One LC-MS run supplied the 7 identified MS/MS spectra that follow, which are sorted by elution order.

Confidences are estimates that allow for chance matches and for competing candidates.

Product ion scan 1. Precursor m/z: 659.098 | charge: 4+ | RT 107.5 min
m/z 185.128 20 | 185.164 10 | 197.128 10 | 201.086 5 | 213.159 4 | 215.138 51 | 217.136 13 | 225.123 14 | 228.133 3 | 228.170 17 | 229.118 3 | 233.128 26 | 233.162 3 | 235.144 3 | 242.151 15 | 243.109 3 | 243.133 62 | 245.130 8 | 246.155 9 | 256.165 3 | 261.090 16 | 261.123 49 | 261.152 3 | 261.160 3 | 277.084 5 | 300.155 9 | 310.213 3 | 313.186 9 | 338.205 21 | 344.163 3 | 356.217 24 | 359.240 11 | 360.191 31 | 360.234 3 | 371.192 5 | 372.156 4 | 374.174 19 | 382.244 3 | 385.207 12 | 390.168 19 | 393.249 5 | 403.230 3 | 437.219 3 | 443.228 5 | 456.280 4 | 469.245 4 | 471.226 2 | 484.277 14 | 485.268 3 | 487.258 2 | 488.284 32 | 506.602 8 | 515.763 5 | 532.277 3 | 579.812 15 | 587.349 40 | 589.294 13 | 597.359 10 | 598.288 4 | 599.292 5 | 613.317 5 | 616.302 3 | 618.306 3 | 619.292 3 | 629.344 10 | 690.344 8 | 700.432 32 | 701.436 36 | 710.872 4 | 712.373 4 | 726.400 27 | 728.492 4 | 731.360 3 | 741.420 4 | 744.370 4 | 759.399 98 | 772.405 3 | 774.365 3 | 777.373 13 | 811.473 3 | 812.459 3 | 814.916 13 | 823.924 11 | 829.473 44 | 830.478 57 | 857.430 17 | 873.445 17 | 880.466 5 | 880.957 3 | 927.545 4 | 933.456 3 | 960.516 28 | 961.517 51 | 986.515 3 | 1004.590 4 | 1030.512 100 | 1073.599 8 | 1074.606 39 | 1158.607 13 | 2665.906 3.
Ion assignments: 403.23 -> y3; 532.28 -> y4; 589.29 -> y5; 690.34 -> y6; 777.37 -> y7; 933.46 -> y9; 1030.51 -> y10; 515.76 -> y10^2+; 1158.61 -> y11; 579.81 -> y11^2+; 629.34 -> y12^2+; 710.87 -> y13^2+; 759.40 -> y14^2+; 506.60 -> y14^3+; 823.92 -> y15^2+; 880.47 -> y16^2+; 185.13 -> b2; 256.17 -> b3; 385.21 -> b4; 484.28 -> b5; 597.36 -> b6; 726.40 -> b7; 873.45 -> b8; 986.52 -> b9; 814.92 -> y15-18^2+; 228.17 -> a3; 456.28 -> a5; 300.16 -> int(AEV); 360.19 -> int(PYV); 371.19 -> int(AAEV); 372.16 -> int(LEM[Oxidation]-18); 382.24 -> int(VKPG); 390.17 -> int(LEM[Oxidation]); 488.28 -> int(PYVK)
Best match: LAAEVLEM[Oxidation]IEPYVKPGVSTGELDR with an M+1 precursor
Estimated probability: 99%
Elemental formula: C116H190N28O39S
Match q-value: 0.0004
Source protein: Methionine aminopeptidase (map, P0AE20)
Protein positions: 20-43
Measured neutral mass: 2632.363 Da (M+1 peak)

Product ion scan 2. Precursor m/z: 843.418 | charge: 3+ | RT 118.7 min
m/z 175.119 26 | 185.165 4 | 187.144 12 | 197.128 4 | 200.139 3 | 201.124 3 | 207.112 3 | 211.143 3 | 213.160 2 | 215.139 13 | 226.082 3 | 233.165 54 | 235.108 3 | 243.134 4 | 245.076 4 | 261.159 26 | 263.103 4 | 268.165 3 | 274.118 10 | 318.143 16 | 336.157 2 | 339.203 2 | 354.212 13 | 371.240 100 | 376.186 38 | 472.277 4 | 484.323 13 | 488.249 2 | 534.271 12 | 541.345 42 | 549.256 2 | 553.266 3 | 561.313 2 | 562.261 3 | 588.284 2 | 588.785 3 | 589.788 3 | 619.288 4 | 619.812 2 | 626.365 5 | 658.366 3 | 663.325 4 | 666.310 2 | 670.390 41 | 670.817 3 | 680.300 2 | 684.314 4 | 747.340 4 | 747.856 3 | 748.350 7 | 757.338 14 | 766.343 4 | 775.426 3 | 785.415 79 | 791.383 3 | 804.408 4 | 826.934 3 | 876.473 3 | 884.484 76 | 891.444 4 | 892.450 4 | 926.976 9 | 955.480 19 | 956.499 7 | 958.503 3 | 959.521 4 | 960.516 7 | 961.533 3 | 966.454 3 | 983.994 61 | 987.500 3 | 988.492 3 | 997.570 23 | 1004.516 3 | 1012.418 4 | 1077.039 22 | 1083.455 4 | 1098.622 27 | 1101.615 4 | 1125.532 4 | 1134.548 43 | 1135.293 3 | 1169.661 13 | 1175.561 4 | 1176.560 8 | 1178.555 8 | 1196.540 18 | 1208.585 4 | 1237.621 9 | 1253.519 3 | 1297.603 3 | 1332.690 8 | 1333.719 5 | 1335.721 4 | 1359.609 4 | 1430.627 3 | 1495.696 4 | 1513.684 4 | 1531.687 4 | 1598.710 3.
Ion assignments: 175.12 -> y1; 371.24 -> y3; 484.32 -> y4; 541.35 -> y5; 670.39 -> y6; 785.42 -> y7; 884.48 -> y8; 997.57 -> y9; 1098.62 -> y10; 1169.66 -> y11; 1332.69 -> y12; 891.44 -> y16^2+; 926.98 -> y17^2+; 955.48 -> y18^2+; 983.99 -> y19^2+; 1077.04 -> y20^2+; 1134.55 -> y21^2+; 261.16 -> b2; 376.19 -> b3; 562.26 -> b4; 619.29 -> b5; 747.34 -> b7; 1012.42 -> b9; 1196.54 -> b11; 1359.61 -> b12; 1430.63 -> b13; 1531.69 -> b14; 354.21 -> y3-17; 1125.53 -> y21-18^2+; 1513.68 -> b14-18; 233.17 -> a2; 534.27 -> a4; 185.17 -> int(LV-28); 187.14 -> int(TL-28); 197.13 -> int(PV); 207.11 -> int(AY-28); 211.14 -> int(IP); 213.16 -> int(LV); 215.14 -> int(TL); 235.11 -> int(AY); 245.08 -> int(DE); 263.10 -> int(FD); 268.17 -> int(GIP); 318.14 -> int(YAT-18); 336.16 -> int(YAT)
Best match: LFDWGGAENLAYATLVDEGIPVR plus a sodium ion in place of a proton (+21.982 Da), site not determined
Estimated probability: 90%
Source protein: 2-oxoglutarate dehydrogenase E1 component (sucA, P0AFG5)
Protein positions: 590-612
Measured neutral mass: 2527.232 Da

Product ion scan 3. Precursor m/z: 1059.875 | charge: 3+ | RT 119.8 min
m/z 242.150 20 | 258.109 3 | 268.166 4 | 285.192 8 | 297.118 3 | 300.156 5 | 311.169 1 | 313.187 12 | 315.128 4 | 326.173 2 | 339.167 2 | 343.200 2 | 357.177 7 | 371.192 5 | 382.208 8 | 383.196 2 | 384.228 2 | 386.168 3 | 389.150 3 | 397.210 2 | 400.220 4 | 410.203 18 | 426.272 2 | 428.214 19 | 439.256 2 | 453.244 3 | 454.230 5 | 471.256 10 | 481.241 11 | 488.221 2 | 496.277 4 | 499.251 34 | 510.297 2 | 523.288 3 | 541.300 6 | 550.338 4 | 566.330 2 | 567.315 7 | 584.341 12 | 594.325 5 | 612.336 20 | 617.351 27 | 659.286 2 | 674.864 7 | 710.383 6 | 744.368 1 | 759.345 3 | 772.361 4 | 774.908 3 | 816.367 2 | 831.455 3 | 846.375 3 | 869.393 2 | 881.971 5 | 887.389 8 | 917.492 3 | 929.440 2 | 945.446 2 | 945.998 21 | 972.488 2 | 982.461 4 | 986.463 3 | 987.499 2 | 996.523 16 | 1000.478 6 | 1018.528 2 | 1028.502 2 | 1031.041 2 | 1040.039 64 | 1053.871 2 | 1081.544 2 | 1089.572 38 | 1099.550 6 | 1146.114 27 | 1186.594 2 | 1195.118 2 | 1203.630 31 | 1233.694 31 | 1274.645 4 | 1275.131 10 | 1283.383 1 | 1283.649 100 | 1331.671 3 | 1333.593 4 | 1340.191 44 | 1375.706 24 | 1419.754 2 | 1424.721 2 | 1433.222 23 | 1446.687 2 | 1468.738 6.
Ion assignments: 550.34 -> y4; 1233.69 -> y10; 617.35 -> y10^2+; 674.86 -> y11^2+; 1419.75 -> y12; 710.38 -> y12^2+; 774.91 -> y13^2+; 831.46 -> y14^2+; 881.97 -> y15^2+; 917.49 -> y16^2+; 946.00 -> y17^2+; 996.52 -> y18^2+; 1040.04 -> y19^2+; 1089.57 -> y20^2+; 1146.11 -> y21^2+; 1203.63 -> y22^2+; 1283.65 -> y23^2+; 1340.19 -> y24^2+; 1375.71 -> y25^2+; 1433.22 -> y26^2+; 1468.74 -> y27^2+; 242.15 -> b3; 313.19 -> b4; 428.21 -> b5; 499.25 -> b6; 612.34 -> b7; 772.36 -> b8; 887.39 -> b9; 1000.48 -> b10; 1099.55 -> b11; 523.29 -> y8-18^2+; 1031.04 -> y19-18^2+; 1195.12 -> y22-17^2+; 1274.65 -> y23-18^2+; 1275.13 -> y23-17^2+; 410.20 -> b5-18; 481.24 -> b6-18; 594.33 -> b7-18; 982.46 -> b10-18; 1081.54 -> b11-18; 285.19 -> a4; 400.22 -> a5; 471.26 -> a6; 584.34 -> a7; 744.37 -> a8; 972.49 -> a10; 1053.87 -> parent-18^3+; 258.11 -> int(ADA); 300.16 -> int(LAD); 343.20 -> int(GATL); 357.18 -> int(GLAD); 371.19 -> int(LADA); 389.15 -> int(IC[Carbamidomethyl]D); 488.22 -> int(C[Carbamidomethyl]DLV)
Best match: AGLADAIC[Carbamidomethyl]DLVSTGATLEAN[Deamidated]GLREVEVIYR
Estimated probability: 99%
Elemental formula: C136H225N37O48S
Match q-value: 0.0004
Source protein: ATP phosphoribosyltransferase (hisG, Q8X8T4)
Protein positions: 161-190
Measured neutral mass: 3176.603 Da

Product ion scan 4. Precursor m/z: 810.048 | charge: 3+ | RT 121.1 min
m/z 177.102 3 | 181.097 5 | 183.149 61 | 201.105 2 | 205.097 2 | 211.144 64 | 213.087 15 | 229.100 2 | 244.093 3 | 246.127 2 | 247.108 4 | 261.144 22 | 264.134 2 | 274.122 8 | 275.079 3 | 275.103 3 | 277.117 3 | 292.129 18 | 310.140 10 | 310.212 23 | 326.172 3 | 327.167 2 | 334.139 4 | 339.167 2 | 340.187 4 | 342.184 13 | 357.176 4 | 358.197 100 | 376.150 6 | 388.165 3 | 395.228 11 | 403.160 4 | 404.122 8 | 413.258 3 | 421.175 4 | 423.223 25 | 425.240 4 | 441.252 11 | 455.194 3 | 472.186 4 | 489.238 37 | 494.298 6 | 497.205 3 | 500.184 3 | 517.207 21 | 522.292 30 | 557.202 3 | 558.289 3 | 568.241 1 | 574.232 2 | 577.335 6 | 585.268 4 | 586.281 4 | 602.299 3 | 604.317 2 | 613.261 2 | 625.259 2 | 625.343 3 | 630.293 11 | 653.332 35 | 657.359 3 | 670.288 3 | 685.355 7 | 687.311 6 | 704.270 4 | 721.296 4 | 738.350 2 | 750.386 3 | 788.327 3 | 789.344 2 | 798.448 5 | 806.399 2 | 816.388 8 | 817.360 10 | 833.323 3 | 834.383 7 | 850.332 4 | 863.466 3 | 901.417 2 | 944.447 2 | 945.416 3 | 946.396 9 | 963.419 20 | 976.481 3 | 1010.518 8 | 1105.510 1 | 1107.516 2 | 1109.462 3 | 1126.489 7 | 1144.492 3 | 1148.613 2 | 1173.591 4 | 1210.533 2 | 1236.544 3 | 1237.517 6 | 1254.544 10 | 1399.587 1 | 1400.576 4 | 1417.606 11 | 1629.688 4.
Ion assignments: 261.14 -> y2; 358.20 -> y3; 489.24 -> y4; 798.45 -> y7; 1010.52 -> y9; 1173.59 -> y10; 274.12 -> b2; 388.17 -> b3; 517.21 -> b4; 630.29 -> b5; 687.31 -> b6; 834.38 -> b7; 963.42 -> b8; 1126.49 -> b9; 1254.54 -> b10; 1417.61 -> b11; 1629.69 -> b13; 340.19 -> y3-18; 500.18 -> b4-17; 613.26 -> b5-17; 670.29 -> b6-17; 817.36 -> b7-17; 945.42 -> b8-18; 946.40 -> b8-17; 1109.46 -> b9-17; 1236.54 -> b10-18; 1237.52 -> b10-17; 1399.59 -> b11-18; 1400.58 -> b11-17; 246.13 -> a2; 602.30 -> a5; 310.14 -> int(PDP); 310.21 -> int(PLV); 326.17 -> int(DPL); 334.14 -> int(GFE); 339.17 -> int(NEL-18); 342.18 -> int(MPL); 357.18 -> int(NEL); 376.15 -> int(YPD); 403.16 -> int(EYQ-18); 404.12 -> int(C[Carbamidomethyl]NE); 421.18 -> int(EYQ); 423.22 -> int(PDPL); 425.24 -> int(DPLV); 441.25 -> int(PLVM); 455.19 -> int(YQY); 497.21 -> int(GFEY); 522.29 -> int(PDPLV); 568.24 -> int(FEYQ); 653.33 -> int(PDPLVM)
Best match: IC[Carbamidomethyl]NELGFEYQYPDPLVMPLE with an M+1 precursor
Estimated probability: 99%
Elemental formula: C111H163N23O34S2
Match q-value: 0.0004
Source protein: Protein YeeZ (yeeZ, P0AD13)
Protein positions: 255-274
Measured neutral mass: 2427.122 Da (M+1 peak)

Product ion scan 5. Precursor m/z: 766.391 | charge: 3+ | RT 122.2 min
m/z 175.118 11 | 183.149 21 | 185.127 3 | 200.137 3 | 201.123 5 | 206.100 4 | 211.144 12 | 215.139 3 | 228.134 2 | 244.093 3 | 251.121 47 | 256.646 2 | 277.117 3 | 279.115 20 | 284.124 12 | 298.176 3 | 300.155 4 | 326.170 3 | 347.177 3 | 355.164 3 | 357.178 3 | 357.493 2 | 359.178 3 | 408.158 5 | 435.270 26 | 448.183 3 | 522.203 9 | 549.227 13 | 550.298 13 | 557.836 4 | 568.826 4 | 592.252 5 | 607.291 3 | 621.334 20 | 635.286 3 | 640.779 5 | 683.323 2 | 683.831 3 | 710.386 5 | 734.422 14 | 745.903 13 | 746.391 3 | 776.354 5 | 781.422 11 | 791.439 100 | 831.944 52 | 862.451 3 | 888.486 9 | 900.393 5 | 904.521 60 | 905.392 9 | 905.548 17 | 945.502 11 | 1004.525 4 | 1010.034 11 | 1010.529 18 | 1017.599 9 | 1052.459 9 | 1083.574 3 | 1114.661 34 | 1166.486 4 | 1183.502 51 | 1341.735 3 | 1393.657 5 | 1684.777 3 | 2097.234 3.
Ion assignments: 175.12 -> y1; 435.27 -> y3; 550.30 -> y4; 621.33 -> y5; 734.42 -> y6; 791.44 -> y7; 904.52 -> y8; 1017.60 -> y9; 1114.66 -> y10; 557.84 -> y10^2+; 710.39 -> y13^2+; 745.90 -> y14^2+; 781.42 -> y15^2+; 831.94 -> y16^2+; 888.49 -> y17^2+; 945.50 -> y18^2+; 1010.03 -> y19^2+; 1083.57 -> y20^2+; 279.12 -> b2; 408.16 -> b3; 522.20 -> b4; 635.29 -> b5; 1183.50 -> b11; 1393.66 -> b13; 1166.49 -> b11-17; 251.12 -> a2; 607.29 -> a5; 183.15 -> int(PI-28); 185.13 -> int(LA); 200.14 -> int(NI-28); 211.14 -> int(PI); 215.14 -> int(IT); 228.13 -> int(NI); 244.09 -> int(EN); 277.12 -> int(FE); 300.16 -> int(LAD); 357.18 -> int(ENI); 1010.53 -> y19^2+ 13C
Best match: MFENITAAPADPILGLADLFR with a sodium ion in place of a proton (+21.982 Da); the site is not settled
Estimated probability: 90%
Source protein: Aspartate aminotransferase (aspC, P00509)
Protein positions: 1-21
Measured neutral mass: 2296.151 Da

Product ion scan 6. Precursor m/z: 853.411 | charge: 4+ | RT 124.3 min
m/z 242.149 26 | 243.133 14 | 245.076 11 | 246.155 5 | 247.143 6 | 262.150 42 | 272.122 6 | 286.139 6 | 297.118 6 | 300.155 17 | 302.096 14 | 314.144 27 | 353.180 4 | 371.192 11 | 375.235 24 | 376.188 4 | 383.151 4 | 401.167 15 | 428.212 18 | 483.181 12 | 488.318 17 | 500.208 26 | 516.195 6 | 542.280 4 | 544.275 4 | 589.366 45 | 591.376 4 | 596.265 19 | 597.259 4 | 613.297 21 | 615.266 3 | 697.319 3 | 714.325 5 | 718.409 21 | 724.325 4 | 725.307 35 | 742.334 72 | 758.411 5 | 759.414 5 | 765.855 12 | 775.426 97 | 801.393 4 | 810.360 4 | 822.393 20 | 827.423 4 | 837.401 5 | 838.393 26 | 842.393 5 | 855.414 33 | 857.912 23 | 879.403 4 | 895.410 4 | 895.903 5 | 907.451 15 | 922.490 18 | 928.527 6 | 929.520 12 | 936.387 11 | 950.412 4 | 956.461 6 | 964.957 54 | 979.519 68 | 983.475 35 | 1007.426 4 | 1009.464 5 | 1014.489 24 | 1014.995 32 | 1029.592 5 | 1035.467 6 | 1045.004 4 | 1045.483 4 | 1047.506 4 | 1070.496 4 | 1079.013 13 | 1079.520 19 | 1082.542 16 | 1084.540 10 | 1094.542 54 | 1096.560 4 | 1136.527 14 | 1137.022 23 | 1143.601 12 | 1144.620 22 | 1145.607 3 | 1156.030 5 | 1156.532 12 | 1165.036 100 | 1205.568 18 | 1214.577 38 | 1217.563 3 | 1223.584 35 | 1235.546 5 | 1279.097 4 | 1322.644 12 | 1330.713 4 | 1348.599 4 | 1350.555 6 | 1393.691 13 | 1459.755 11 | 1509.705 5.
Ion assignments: 262.15 -> y2; 375.24 -> y3; 488.32 -> y4; 589.37 -> y5; 718.41 -> y6; 775.43 -> y7; 922.49 -> y8; 979.52 -> y9; 1094.54 -> y10; 1223.58 -> y11; 1322.64 -> y12; 1393.69 -> y13; 765.86 -> y14^2+; 822.39 -> y15^2+; 857.91 -> y16^2+; 907.45 -> y17^2+; 964.96 -> y18^2+; 1014.49 -> y19^2+; 1079.01 -> y20^2+; 1136.53 -> y21^2+; 1165.04 -> y22^2+; 1214.58 -> y23^2+; 314.14 -> b3; 500.21 -> b5; 613.30 -> b6; 742.33 -> b7; 855.41 -> b8; 983.48 -> b9; 1082.54 -> b10; 758.41 -> y7-17; 1205.57 -> y11-18; 1070.50 -> y20-17^2+; 1156.03 -> y22-18^2+; 1156.53 -> y22-17^2+; 297.12 -> b3-17; 483.18 -> b5-17; 596.27 -> b6-17; 724.33 -> b7-18; 725.31 -> b7-17; 837.40 -> b8-18; 838.39 -> b8-17; 827.42 -> a8; 242.15 -> int(IQ); 243.13 -> int(EL); 245.08 -> int(DE); 272.12 -> int(VGD); 286.14 -> int(DVA); 300.16 -> int(GEL); 302.10 -> int(GDE); 353.18 -> int(EIQ-18); 371.19 -> int(EIQ); 401.17 -> int(VGDE); 428.21 -> int(QGEL); 1015.00 -> y19^2+ 13C; 1079.52 -> y20^2+ 13C; 1137.02 -> y21^2+ 13C
Best match: NAQGELEIQVGDEVDVALDAVEDGFGETLLSR + a sodium ion in place of a proton (+21.982 Da) (site open)
Estimated probability: 90%
Source protein: Small ribosomal subunit protein bS1 (rpsA, P0AG69)
Protein positions: 55-86
Measured neutral mass: 3409.615 Da

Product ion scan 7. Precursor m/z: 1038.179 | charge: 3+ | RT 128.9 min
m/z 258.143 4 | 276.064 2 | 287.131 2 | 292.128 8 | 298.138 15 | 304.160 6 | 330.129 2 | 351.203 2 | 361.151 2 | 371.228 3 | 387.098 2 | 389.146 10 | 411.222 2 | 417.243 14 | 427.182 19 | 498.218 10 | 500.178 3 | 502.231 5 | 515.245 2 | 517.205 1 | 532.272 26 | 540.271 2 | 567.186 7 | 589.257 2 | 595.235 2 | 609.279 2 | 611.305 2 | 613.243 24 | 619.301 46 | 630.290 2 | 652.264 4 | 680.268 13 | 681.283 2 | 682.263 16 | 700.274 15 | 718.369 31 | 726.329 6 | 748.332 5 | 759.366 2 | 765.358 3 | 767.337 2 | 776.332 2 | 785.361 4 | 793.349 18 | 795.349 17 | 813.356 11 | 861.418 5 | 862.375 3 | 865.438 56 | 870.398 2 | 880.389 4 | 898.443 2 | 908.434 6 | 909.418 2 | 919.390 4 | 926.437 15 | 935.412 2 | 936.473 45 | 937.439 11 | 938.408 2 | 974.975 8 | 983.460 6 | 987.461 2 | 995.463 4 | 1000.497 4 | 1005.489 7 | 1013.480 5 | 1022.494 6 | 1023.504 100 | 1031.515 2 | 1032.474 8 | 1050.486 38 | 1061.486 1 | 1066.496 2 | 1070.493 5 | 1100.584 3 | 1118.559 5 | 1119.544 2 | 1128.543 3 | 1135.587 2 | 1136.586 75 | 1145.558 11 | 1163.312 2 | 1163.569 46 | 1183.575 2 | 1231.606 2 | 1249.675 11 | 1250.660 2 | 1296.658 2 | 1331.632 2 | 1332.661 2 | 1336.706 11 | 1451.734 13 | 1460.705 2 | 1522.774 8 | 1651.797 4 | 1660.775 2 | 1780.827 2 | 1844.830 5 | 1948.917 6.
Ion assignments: 304.16 -> y2; 417.24 -> y3; 532.27 -> y4; 619.30 -> y5; 718.37 -> y6; 865.44 -> y7; 936.47 -> y8; 1023.50 -> y9; 1136.59 -> y10; 1249.68 -> y11; 1336.71 -> y12; 1451.73 -> y13; 1522.77 -> y14; 1651.80 -> y15; 926.44 -> y17^2+; 1948.92 -> y18; 974.98 -> y18^2+; 1031.52 -> y19^2+; 292.13 -> b2; 567.19 -> b4; 680.27 -> b5; 793.35 -> b6; 880.39 -> b7; 1050.49 -> b9; 1163.57 -> b10; 1460.71 -> b13; 1660.78 -> b15; 287.13 -> y2-17; 515.25 -> y4-17; 1005.49 -> y9-18; 776.33 -> b6-17; 862.38 -> b7-18; 919.39 -> b8-18; 1032.47 -> b9-18; 1145.56 -> b10-18; 1844.83 -> b17-18; 765.36 -> a6; 1022.49 -> a9; 258.14 -> int(ISG); 276.06 -> int(C[Carbamidomethyl]D); 298.14 -> int(PAE); 330.13 -> int(AEE); 371.23 -> int(LISG); 389.15 -> int(C[Carbamidomethyl]DL); 411.22 -> int(LPAE); 427.18 -> int(PAEE); 498.22 -> int(PAEEA); 502.23 -> int(C[Carbamidomethyl]DLI); 517.21 -> int(QC[Carbamidomethyl]DL); 613.24 -> int(PAEEAD)
Best match: YQC[Carbamidomethyl]DLISGLLPAEEADSLISAFVSDLER with an M+1 precursor
Estimated probability: 99%
Elemental formula: C136H215N33O48S
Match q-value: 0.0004
Source protein: Bifunctional aspartokinase/homoserine dehydrogenase 2 (metL, P00562)
Protein positions: 81-108
Measured neutral mass: 3111.515 Da (M+1 peak)

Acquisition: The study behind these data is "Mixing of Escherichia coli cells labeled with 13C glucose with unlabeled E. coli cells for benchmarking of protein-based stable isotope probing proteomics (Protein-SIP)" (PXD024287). The sample was sourced from Escherichia coli. Benchmark for protein-based stable isotope probing (Protein-SIP) algorithms. Escherichia coli was grown to near-complete labeling on M9 glucose in which 1% or 10% of the glucose was single-carbon (13C2) or fully labeled (13C1-6) 13C glucose, in triplicate cultures. Labeled cells were then mixed with unlabeled cells at fixed ratios (50% to 99% unlabeled) to test quantification of partial labeling. Recorded for this sample: strain: K-12; material: cell pellet; medium: M9 minimal medium with glucose. Cleavage enzyme: trypsin. Recorded with HCD fragmentation (instrument: Q Exactive Plus).